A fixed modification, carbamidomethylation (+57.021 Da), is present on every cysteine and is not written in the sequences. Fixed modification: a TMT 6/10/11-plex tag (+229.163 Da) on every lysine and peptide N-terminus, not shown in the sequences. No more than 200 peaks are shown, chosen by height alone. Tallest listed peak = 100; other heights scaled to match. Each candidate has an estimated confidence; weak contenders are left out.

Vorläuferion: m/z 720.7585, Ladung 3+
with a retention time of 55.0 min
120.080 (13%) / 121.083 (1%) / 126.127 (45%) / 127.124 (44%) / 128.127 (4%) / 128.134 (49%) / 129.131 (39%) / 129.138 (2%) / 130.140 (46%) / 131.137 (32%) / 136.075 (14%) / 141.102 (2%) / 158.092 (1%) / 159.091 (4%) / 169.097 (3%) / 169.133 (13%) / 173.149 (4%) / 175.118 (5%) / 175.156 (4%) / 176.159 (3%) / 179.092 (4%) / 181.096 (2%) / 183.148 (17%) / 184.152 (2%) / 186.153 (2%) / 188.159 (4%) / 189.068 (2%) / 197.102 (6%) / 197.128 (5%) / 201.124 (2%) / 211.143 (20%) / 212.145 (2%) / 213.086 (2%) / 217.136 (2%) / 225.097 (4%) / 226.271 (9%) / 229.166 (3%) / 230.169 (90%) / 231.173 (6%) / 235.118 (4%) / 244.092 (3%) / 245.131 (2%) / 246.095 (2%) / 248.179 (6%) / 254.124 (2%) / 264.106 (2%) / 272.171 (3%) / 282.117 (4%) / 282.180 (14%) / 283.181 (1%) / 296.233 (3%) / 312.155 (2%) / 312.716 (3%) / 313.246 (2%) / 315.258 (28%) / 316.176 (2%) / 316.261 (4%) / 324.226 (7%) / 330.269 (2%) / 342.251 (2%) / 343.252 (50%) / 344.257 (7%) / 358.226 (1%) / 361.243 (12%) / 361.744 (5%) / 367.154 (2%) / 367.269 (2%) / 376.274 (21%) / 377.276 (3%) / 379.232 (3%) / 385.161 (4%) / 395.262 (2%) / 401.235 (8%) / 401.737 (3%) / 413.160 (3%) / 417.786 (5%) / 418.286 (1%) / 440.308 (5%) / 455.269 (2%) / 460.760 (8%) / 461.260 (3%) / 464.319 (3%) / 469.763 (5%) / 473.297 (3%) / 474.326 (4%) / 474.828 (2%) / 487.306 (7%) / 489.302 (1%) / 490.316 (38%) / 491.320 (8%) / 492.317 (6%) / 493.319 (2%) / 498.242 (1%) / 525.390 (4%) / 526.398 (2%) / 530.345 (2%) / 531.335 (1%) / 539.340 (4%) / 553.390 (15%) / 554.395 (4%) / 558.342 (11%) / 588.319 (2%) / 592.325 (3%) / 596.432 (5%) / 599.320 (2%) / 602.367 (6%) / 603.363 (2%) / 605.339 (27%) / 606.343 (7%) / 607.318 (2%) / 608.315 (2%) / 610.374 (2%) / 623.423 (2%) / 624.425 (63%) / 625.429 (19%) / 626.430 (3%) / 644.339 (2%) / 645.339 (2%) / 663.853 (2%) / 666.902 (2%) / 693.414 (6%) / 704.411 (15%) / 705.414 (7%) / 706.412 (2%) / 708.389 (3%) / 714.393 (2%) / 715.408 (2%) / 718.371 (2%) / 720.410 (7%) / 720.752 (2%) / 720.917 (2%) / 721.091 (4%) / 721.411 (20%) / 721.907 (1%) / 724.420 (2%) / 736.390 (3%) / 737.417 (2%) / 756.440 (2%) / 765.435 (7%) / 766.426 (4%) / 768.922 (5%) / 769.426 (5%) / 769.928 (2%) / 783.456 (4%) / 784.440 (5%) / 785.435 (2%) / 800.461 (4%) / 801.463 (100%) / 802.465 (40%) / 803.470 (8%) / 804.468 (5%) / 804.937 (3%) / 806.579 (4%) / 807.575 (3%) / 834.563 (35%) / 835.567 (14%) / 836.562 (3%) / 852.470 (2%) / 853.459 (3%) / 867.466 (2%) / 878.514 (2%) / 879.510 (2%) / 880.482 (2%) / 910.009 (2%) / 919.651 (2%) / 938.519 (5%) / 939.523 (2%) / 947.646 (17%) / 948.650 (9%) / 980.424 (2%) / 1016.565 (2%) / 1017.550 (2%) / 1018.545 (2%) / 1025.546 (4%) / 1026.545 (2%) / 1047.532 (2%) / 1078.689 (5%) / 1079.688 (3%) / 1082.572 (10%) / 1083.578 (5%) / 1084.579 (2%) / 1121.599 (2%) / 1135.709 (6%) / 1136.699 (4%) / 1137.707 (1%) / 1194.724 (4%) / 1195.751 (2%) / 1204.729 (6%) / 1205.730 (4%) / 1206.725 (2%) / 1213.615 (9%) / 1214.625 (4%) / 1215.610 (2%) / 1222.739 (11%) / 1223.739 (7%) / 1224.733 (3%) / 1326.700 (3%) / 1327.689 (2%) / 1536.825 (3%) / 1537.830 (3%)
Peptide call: LPIAPLIMGSHPVDNK [almost certain, 99%]
Mods: only the fixed ones | Molecular formula: C93[13C]8H168N22[15N]2O25S | Theoretical neutral mass: 2159.2542 Da | Share of listed intensity explained: 79% | Backbone bonds with an ion: 14 of 15 | Protein: Mediator of RNA polymerase II transcription subunit 1 (MED1, Q15648) | Organism: Homo sapiens | Neutral mass: 2159.254 Da | Order not shown by the fragments: P5-L6
Assigned peaks: 801.463 [y5+], 230.169 [intact tag], 624.425 [b4+], 343.252 [b1+], 128.134 [reporter ion], 130.140 [reporter ion], 126.127 [reporter ion], 127.124 [reporter ion], 802.465 [y5+ M+1], 129.131 [reporter ion], 490.316 [y2+], 834.563 [b6+], 131.137 [reporter ion], 315.258 [a1+], 605.339 [y3+], 376.274 [y1+], 211.143 [internal PI], 625.429 [b4+ M+1], 183.148 [internal PI-CO], 947.646 [b7+], 553.390 [b3+], 704.411 [y4+], 835.567 [b6+ M+1], 282.180 [internal PIA], 169.133 [internal PV-CO], 1222.739 [b10+], 1082.572 [y8+], 1213.615 [y9+], 948.650 [b7+ M+1], 491.320 [y2+ M+1], 401.235 [y5++], 803.470 [y5+ M+2], 460.760 [y6-H2O++], 1223.739 [b10+ M+1], 344.257 [b1+ M+1], 606.343 [y3+ M+1], 705.414 [y4+ M+1], 324.226 [internal PLI], 231.173 [intact tag M+1], 1135.709 [b9+], 197.102 [internal SH-CO], 492.317 [internal PIAPL], 1204.729 [b10-H2O+], 769.426 [y12++ M+1], 596.432 [a4+], 804.468 [y5+ M+3], 784.440 [y5-NH3+], 469.763 [y6++], 440.308 [b2+], 938.519 [y6+], 197.128 [internal PV], 768.922 [y12++], 1078.689 [b8+], 1083.578 [y8+ M+1], 1214.625 [y9+ M+1], 235.118 [internal HP], 1205.730 [b10-H2O+ M+1], 721.091 [precursor+++ M+1], 525.390 [a3+], 225.097 [internal SH], 554.395 [b3+ M+1], 783.456 [y5-H2O+], 1025.546 [y7+], 316.261 [a1+ M+1], 128.127 [reporter ion], 282.117 [internal GSH], 1536.825 [y12+], 169.097 [internal AP], 413.160 [internal MGSH], 461.260 [y6-H2O++ M+1], 626.430 [b4+ M+2], 1224.733 [b10+ M+2], 377.276 [y1+ M+1], 401.737 [y5++ M+1], 379.232 [internal PIAP], 1079.688 [b8+ M+1], 1326.700 [y10+], 1537.830 [y12+ M+1], 852.470 [y14-NH3++], 245.131 [internal IM], 919.651 [a7+], 588.319 [y3-NH3+], 312.155 [internal PVD], 184.152 [internal PI-CO M+1], 455.269 [internal PLIM], 1206.725 [b10-H2O+ M+2], 939.523 [y6+ M+1], 212.145 [internal PI M+1], 493.319 [internal PIAPL M+1], 663.853 [y10++], 769.928 [y12++ M+2], 129.138 [reporter ion], 607.318 [y9++], 706.412 [y4+ M+2], 720.752 [precursor+++], 189.068 [internal MG], 1084.579 [y8+ M+2], 599.320 [internal PLIMGS], 141.102 [internal AP-CO], 395.262 [internal IAPL], 1026.545 [y7+ M+1], 264.106 [internal GSH-H2O], 526.398 [a3+ M+1], 217.136 [internal IM-CO], 283.181 [internal PIA M+1]

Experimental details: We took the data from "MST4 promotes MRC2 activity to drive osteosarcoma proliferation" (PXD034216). This sample is of Homo sapiens origin. Digestion: trypsin. Instrument: Orbitrap Fusion; fragmentation: HCD.